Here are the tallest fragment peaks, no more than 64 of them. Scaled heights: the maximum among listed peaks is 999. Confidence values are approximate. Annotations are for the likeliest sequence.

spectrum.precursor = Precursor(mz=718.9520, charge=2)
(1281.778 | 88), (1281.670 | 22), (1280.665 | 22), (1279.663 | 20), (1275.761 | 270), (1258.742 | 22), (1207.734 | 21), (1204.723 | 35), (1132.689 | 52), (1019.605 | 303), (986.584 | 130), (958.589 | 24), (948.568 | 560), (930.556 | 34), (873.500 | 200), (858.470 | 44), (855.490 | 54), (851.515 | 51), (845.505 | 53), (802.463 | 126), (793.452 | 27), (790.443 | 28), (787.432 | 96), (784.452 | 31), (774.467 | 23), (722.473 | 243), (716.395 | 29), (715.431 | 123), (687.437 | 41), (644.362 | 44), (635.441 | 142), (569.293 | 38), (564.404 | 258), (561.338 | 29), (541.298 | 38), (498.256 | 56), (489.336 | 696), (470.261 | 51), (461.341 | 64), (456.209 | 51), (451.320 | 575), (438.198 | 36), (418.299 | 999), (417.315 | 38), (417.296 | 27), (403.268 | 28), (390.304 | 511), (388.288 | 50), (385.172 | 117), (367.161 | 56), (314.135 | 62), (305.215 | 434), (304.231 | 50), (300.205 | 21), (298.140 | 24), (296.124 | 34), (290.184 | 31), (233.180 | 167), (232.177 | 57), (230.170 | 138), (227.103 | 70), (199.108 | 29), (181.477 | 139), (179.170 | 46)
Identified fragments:
- y1 +K[+304.2071], 451.320
- y2 +I, 564.404
- y3 +A, 635.441
- y4 +S, 722.473
- y5 +E, 851.515
- y6 +P, 948.568
- y7 +A, 1019.605
- b1 +[+304.2071]-I, 418.299
- b2 +A, 489.336
- b4 +PE, 715.431
- b5 +S, 802.463
- b6 +A, 873.500
- b7 +I, 986.584
- y6-H2O, 930.556
- b5-H2O, 784.452
- b6-H2O, 855.490
- a1, 390.304
- a2, 461.341
- a4, 687.437
- a5, 774.467
- a6, 845.505
- a7, 958.589
- int. PE-CO, 199.108
- int. PE, 227.103
- int. PES-H2O, 296.124
- int. APE, 298.140
- int. PES, 314.135
- int. APES, 385.172
- int. PESAI, 498.256
- intact tag, 305.215
Possible sequences:
1. [+304.2071]-IAPESAIK[+304.2071], confident
PTMs: a TMTpro tag on the N-terminus and a TMTpro tag on K8
Share of listed intensity explained: 76%
Bonds covered: 7 of 7
Observed mass: 1435.889 Da

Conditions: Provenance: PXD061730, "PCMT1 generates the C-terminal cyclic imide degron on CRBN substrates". Species listed for the study: Homo sapiens and Mus musculus. Sample details: run type: fraction series; material: hippocampus; tmt channels: wild type and Crbn knockout mice (4 each); fraction: 10. Peptides were produced with trypsin as the protease. Instrument and fragmentation method: Orbitrap Eclipse, HCD.